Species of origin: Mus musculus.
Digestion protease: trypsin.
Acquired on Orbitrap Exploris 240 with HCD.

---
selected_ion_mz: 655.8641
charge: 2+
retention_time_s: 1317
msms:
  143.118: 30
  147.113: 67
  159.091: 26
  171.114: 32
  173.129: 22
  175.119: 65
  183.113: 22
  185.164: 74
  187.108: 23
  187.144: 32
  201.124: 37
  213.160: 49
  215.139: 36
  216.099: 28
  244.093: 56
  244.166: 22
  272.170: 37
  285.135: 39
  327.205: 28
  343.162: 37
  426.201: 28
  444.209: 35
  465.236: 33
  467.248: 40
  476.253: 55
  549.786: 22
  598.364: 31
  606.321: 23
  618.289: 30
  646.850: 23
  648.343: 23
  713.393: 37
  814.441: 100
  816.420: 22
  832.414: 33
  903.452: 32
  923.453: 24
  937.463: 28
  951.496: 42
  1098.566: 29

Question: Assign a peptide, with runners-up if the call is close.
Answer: VLFHTDLVNPR (99%)

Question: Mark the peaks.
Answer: y1 175.119, a2 185.164, b2 213.160, y2 272.170, int FH 285.135, int LVN 327.205, y8-18^2 467.248, y8^2 476.253, y9^2 549.786, y5 598.364, y10^2 606.321, prec-18^2 646.850, y6 713.393, y7 814.441, y8 951.496, y9 1098.566

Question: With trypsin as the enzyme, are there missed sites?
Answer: None.

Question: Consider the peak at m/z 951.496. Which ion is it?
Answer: m/z 951.496, ion y8, the last 8 residues (HTDLVNPR), charge 1+.